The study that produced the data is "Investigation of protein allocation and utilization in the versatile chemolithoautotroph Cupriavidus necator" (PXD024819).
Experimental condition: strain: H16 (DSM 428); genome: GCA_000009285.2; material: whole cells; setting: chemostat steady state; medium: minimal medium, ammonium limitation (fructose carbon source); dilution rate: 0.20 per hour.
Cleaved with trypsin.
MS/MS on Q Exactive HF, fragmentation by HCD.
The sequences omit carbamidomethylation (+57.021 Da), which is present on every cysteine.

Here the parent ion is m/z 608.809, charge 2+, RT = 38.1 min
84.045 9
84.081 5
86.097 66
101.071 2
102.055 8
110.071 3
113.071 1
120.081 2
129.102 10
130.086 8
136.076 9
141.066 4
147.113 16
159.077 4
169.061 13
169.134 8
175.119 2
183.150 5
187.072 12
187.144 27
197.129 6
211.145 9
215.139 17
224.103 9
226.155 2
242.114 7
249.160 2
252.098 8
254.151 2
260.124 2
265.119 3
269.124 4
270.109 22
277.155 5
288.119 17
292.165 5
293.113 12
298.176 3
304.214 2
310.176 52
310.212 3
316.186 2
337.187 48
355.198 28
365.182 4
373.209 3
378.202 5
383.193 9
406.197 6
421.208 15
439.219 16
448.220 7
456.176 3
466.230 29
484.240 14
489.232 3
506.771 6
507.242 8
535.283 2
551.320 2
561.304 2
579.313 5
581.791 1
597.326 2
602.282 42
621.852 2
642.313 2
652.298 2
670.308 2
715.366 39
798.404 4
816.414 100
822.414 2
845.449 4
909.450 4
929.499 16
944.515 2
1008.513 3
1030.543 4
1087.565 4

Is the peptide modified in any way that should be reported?
Nope.

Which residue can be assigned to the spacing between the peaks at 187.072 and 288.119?
Peak-to-peak difference 101.047; matches threonine (T), residue mass 101.048.

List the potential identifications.
EGTITLYEYK
How sure: near certain

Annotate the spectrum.
m/z 84.045: imm. E-H2O
m/z 84.081: imm. K-NH3
m/z 86.097: imm. L/I
m/z 102.055: a1
m/z 129.102: y1-H2O
m/z 130.086: y1-NH3
m/z 136.076: imm. Y
m/z 147.113: y1
m/z 159.077: a2
m/z 169.061: b2-H2O
m/z 187.072: b2
m/z 187.144: internal TI-CO
m/z 197.129: internal TI-H2O
m/z 215.139: internal TI
m/z 249.160: internal LY-CO
m/z 260.124: a3
m/z 265.119: internal YE-CO
m/z 270.109: b3-H2O
m/z 277.155: internal LY
m/z 288.119: b3
m/z 292.165: y2-H2O
m/z 293.113: internal YE
m/z 298.176: internal TIT-H2O
m/z 310.176: y2
m/z 316.186: internal TIT
m/z 373.209: internal GTIT
m/z 378.202: internal TLY
m/z 383.193: b4-H2O
m/z 406.197: internal LYE
m/z 421.208: y3-H2O
m/z 439.219: y3
m/z 456.176: internal YEY
m/z 484.240: b5-H2O
m/z 506.771: y8-H2O 2+
m/z 507.242: internal TLYE
m/z 535.283: y9-H2O 2+
m/z 597.326: b6-H2O
m/z 602.282: y4
m/z 715.366: y5
m/z 798.404: y6-H2O
m/z 816.414: y6
m/z 929.499: y7
m/z 1030.543: y8
m/z 1087.565: y9

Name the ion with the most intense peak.
The ion y6 accounts for m/z 816.414: the last 6 residues (TLYEYK), charge 1+.

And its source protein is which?
ABC-type transporter, periplasmic component: HAAT family (livK2, Q0K7B6), residues 379 to 388.